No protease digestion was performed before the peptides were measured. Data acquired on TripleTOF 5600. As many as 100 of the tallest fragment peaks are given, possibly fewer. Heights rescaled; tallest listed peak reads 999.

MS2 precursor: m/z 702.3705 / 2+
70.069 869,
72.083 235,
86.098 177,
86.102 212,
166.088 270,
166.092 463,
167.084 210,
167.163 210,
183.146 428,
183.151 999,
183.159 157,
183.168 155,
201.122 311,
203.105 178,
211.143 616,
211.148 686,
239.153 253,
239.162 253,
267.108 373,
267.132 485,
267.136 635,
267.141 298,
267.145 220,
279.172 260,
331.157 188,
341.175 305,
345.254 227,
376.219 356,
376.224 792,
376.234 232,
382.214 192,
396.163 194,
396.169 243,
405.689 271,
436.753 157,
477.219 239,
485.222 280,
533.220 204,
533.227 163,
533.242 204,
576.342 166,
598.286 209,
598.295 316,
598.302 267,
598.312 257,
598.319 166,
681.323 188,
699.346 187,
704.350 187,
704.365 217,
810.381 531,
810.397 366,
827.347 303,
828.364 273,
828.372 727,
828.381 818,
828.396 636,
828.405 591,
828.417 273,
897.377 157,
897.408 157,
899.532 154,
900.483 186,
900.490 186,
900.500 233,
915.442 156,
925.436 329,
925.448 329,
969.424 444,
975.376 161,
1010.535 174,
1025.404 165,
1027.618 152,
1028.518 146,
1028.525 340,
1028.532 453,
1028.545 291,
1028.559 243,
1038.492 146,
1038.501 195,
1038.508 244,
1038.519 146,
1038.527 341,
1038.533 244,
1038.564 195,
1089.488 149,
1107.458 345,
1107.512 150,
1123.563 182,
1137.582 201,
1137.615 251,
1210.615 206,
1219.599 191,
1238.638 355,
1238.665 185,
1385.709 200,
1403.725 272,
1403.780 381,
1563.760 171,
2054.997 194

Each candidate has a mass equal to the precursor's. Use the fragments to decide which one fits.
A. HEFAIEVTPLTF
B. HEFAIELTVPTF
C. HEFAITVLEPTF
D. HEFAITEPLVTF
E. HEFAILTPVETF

D; HEFAITEPLVTF. Matched fragment ions of the b and y series: 8 for A, 8 for B, 9 for C, 13 for D and 9 for E.

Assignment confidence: near certain, 99%
Fragment annotation: 72.08 [imm(V)], 86.10 [imm(L/I)], 166.09 [y_1], 267.11 [b_2], 267.13 [y_2], 341.18 [b_6-H2O++], 396.17 [b_3-H2O], 405.69 [b_7-H2O++], 485.22 [b_4], 576.34 [y_5], 598.30 [b_5], 681.32 [b_6-H2O], 699.35 [b_6], 810.38 [b_7-H2O], 828.40 [b_7], 925.44 [b_8], 1038.53 [b_9], 1137.58 [b_10], 1137.62 [y_10], 1238.64 [b_11], 1403.73 [precursor]